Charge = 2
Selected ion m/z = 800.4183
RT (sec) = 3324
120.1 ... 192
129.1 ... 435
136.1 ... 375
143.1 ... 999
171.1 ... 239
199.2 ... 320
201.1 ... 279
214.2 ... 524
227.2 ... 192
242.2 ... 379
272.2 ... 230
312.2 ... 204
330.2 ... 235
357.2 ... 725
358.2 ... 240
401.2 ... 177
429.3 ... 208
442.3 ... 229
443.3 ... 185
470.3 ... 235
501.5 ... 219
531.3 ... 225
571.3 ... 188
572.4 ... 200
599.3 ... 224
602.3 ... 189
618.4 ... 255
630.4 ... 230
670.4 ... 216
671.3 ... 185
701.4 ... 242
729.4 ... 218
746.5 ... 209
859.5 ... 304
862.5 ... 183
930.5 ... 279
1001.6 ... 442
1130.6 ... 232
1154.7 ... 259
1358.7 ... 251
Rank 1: [+57.0215]-IADLEAALQSAQNAK
Confidence: 90%
Also possible: nothing close
Chemical formula: C67H114N20O25 | Precursor mass error: -2.7 ppm | Explained intensity: 66% | Taxon: Exaiptasia diaphana | Precursor neutral mass: 1598.822 Da | Order taken from the database: A11-K15
Labelled peaks: 129.1 is y_1-H2O | 143.1 is a_1 | 171.1 is b_1 | 201.1 is y_2-NH3 | 214.2 is a_2 | 242.2 is b_2 | 357.2 is b_3 | 358.2 is b_3 isotope | 442.3 is a_4 or y_4-H2O | 470.3 is b_4 | 501.5 is y_10^2+ | 531.3 is y_5 | 571.3 is a_5 | 599.3 is b_5 | 618.4 is y_6 | 670.4 is b_6 | 729.4 is y_7-NH3 | 746.5 is y_7 | 859.5 is y_8 | 930.5 is y_9 | 1001.6 is y_10 | 1130.6 is y_11 | 1358.7 is y_13

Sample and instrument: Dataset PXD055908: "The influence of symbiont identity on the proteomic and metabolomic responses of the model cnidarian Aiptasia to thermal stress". The sample was obtained from Exaiptasia diaphana. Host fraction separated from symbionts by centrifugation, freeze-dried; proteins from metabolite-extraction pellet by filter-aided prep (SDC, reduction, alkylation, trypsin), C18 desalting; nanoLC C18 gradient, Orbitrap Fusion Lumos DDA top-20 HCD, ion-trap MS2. Experimental condition: material: host tissue fraction (symbionts removed). Digestion of the proteins employed trypsin. Instrument used: Orbitrap Fusion Lumos. Fragmentation used: HCD. Fragment m/z values are accurate only to about 0.5.